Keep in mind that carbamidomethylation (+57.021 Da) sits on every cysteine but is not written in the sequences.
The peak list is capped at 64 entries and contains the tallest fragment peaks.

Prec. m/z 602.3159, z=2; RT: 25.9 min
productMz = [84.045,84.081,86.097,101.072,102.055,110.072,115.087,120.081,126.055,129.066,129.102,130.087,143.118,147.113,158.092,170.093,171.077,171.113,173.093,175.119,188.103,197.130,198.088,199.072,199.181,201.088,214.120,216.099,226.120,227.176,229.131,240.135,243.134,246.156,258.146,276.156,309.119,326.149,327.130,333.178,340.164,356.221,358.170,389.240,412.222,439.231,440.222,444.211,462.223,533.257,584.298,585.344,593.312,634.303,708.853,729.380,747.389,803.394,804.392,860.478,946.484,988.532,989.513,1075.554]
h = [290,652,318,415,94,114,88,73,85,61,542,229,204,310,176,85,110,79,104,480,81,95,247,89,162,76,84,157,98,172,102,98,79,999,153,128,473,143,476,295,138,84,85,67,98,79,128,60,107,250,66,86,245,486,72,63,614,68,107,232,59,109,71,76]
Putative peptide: QSQILTAEGEK
Estimated confidence: almost certain, 99%
Other candidates: none in contention
Calculated mass: 1202.6143 Da
Mass error: +2.5 ppm
Intensity explained: 61%
Protein match: SPFH/Band 7/PHB domain protein (OGH68_07795, A0ABY6I319)
Protein positions: 197-207
Protein's organism: Streptomyces peucetius
Precursor neutral mass: 1202.617 Da
Order not shown by the fragments: none
What each peak is:
- 147.113: y1
- 276.156: y2
- 333.178: y3
- 462.223: y4
- 533.257: y5
- 634.303: y6
- 747.389: y7
- 860.478: y8
- 988.532: y9
- 1075.554: y10
- 216.099: b2
- 129.102: y1-H2O
- 130.087: y1-NH3
- 258.146: y2-H2O
- 444.211: y4-H2O
- 729.380: y7-H2O
- 198.088: b2-H2O
- 199.072: b2-NH3
- 326.149: b3-H2O
- 327.130: b3-NH3
- 439.231: b4-H2O
- 101.072: a1
- 188.103: a2
- 593.312: precursor-H2O++
- 173.093: int(TA)
- 199.181: int(IL-CO)
- 201.088: int(AE)
- 227.176: int(IL)
- 84.045: immonium E-H2O
- 84.081: immonium K-NH3
- 86.097: immonium L/I
- 102.055: immonium E

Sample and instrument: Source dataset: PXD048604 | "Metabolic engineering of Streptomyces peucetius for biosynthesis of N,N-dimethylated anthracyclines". Organism: Streptomyces peucetius subsp. caesius. Protein cleavage by trypsin. MS2 spectra: HCD, acquired on Q Exactive HF.